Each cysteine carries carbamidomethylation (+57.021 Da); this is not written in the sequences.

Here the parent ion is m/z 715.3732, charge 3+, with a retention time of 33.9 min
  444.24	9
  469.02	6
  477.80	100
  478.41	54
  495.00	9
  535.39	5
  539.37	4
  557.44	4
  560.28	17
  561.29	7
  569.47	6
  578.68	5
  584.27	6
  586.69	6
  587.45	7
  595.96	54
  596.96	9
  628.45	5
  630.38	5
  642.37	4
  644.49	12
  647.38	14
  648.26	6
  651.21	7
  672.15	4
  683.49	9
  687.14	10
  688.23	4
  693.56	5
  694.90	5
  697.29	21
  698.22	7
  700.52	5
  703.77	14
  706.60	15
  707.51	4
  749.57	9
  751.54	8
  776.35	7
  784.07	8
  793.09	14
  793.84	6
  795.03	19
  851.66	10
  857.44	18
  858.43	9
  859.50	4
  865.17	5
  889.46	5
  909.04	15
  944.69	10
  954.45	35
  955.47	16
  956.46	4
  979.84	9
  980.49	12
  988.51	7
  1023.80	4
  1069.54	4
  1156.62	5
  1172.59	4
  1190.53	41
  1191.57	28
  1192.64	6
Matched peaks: 560.28 = y_5, 647.38 = y_6, 857.44 = y_8, 954.45 = y_9, 477.80 = y_9 2+, 1069.54 = y_10, 535.39 = y_10 2+, 1156.62 = y_11, 578.68 = y_11 2+, 628.45 = y_12 2+, 776.35 = b_7, 889.46 = b_8, 988.51 = b_9, 495.00 = b_9 2+, 1190.53 = b_11, 595.96 = b_11 2+, 644.49 = b_12 2+, 749.57 = b_14 2+, 793.09 = b_15 2+, 1172.59 = b_11-H2O, 561.29 = y_5 13C, 648.26 = y_6 13C, 858.43 = y_8 13C, 955.47 = y_9 13C, 1191.57 = b_11 13C
First choice: LPEEHAVLVSDPPLSPSSNR (probable)
PTMs: none; Mass error: +3.2 ppm; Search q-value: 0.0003; Observed mass: 2143.098 Da; Residues the ladder does not order: L1-V7, P13-L14, P16-R20

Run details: Spectra from Orbitrap Fusion ETD, fragmentation method CID. Fragment m/z values are accurate only to about 0.5. The sample consists of synthetic peptides.